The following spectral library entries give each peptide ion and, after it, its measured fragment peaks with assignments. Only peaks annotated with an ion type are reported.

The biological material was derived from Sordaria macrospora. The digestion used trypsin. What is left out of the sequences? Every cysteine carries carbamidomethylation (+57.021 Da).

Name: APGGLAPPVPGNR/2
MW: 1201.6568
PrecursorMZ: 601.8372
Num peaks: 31
86.097 2 immonium L/I
141.102 9 a2
155.083 2 int(PG)
169.098 6 b2
175.119 2 y1
212.103 10 int(PGG)
226.119 2 b3
228.135 1 int(GGL)
283.141 7 b4
294.182 2 int(PPV)
299.173 2 int(GGLA)
325.187 15 int(PGGL)
351.204 2 int(PVPG)
368.229 22 a5
368.708 11 y7 2+
378.214 2 b5-H2O
396.225 24 b5
426.212 3 y4-NH3
439.267 14 a6
443.237 18 y4
449.250 2 b6-H2O
467.262 17 b6
566.319 1 y12 2+
639.359 12 y6
719.383 5 y7-NH3
736.411 100 y7
760.437 1 b9
807.447 30 y8
920.533 5 y9
977.547 4 y10
1034.575 14 y11
Chance of being right: 99%

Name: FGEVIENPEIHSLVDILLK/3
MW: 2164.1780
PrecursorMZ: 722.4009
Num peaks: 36
183.112 11 int(SL-H2O)
185.164 8 int(VI-CO)
187.071 18 int(GE)
201.123 14 int(SL)
205.097 66 b2
213.159 5 int(VI)
215.139 3 int(IE-CO)
227.103 12 int(PE)
227.174 4 int(IL)
229.118 13 int(EV)
243.133 11 int(IE)
244.091 6 int(EN)
260.197 21 y2
286.139 27 int(GEV)
306.144 11 a3
328.187 3 int(LVD)
334.139 100 b3
340.187 4 int(PEI)
341.144 3 int(ENP)
357.174 5 int(IEN)
373.280 10 y3
405.213 19 a4
433.206 27 b4
486.365 26 y4
546.292 4 b5
601.389 7 y5
801.947 7 y14-NH3 2+
810.444 3 y14 2+
866.992 8 y15 2+
900.576 25 y8
1037.630 69 y9
1150.711 28 y10
1247.618 7 b11-H2O
1248.600 5 b11-NH3
1376.802 76 y12
1490.841 18 y13
Chance of being right: 99%

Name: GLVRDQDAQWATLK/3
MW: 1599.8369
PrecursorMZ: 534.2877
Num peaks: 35
129.102 26 y1-H2O
130.086 13 y1-NH3
143.118 86 a2
147.113 28 y1
159.092 34 immonium W
171.113 22 b2
258.124 6 int(WA)
260.197 19 y2
301.171 6 y5-NH3 2+
341.160 9 int(WAT-H2O)
359.171 10 int(WAT)
361.245 26 y3
371.202 7 int(VRD)
392.703 5 b7 2+
414.273 7 y4-H2O
432.282 33 y4
499.264 5 int(VRDQ)
515.220 10 int(RDQD)
541.310 14 b5
600.347 7 y5-H2O
618.362 73 y5
666.337 7 y11 2+
669.370 11 b6
728.409 15 y6-H2O
729.395 32 y6-NH3
746.421 28 y6
767.369 8 b7-NH3
784.396 100 b7
817.462 25 y7
855.434 37 b8
932.485 6 y8
955.491 6 a9
983.492 27 b9
1413.714 14 y12-NH3
1430.738 51 y12
Chance of being right: 99%

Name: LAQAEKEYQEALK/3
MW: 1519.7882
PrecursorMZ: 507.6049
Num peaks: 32
129.102 100 y1-H2O
130.086 30 y1-NH3
136.075 14 immonium Y
147.113 58 y1
157.133 65 a2
173.091 4 int(AE-CO)
183.076 8 int(AE-H2O)
185.128 32 b2
200.103 22 int(AQ)
201.086 5 int(AE)
260.197 23 y2
271.140 5 int(AQA)
311.134 5 int(QAE-H2O)
313.187 5 b3
329.143 5 int(QAE)
331.232 14 y3
458.730 8 b8-NH3 2+
460.269 5 y4
504.767 8 y8 2+
560.287 6 y9-H2O 2+
571.308 6 y5-NH3
588.334 8 y5
660.328 21 y11-NH3 2+
668.838 12 y11 2+
751.398 26 y6
862.426 7 y7-H2O
880.439 39 y7
1008.531 19 y8
1137.565 10 y9
1208.615 40 y10
1318.645 70 y11-H2O
1407.707 66 y12
Chance of being right: 99%

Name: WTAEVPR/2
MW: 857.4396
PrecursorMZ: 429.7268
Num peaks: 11
70.065 4 immonium P
112.087 2 immonium R-NH3
159.092 100 immonium W
175.119 10 y1
255.145 35 y2-NH3
270.124 3 b2-H2O
272.171 15 y2
288.133 26 b2
421.212 17 precursor-NH3 2+
654.357 22 y6-H2O
672.366 84 y6
Chance of being right: 95%

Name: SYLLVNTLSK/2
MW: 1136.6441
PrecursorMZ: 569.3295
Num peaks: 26
84.082 3 immonium K-NH3
86.097 30 immonium L/I
87.056 3 immonium N
129.103 8 y1-H2O
136.076 16 immonium Y
147.113 2 y1
186.124 50 int(VN-CO)
199.181 6 int(LL-CO)
214.119 15 int(VN)
223.107 100 a2
227.175 6 int(LL)
234.145 7 y2
249.160 5 int(YL-CO)
251.102 56 b2
277.155 2 int(YL)
297.155 2 int(VNT-H2O)
315.168 5 int(VNT)
346.176 3 b3-H2O
347.228 4 y3
364.186 17 b3
428.249 4 int(LVNT)
448.276 5 y4
562.319 15 y5
661.389 38 y6
774.474 40 y7
887.555 31 y8
Chance of being right: 99%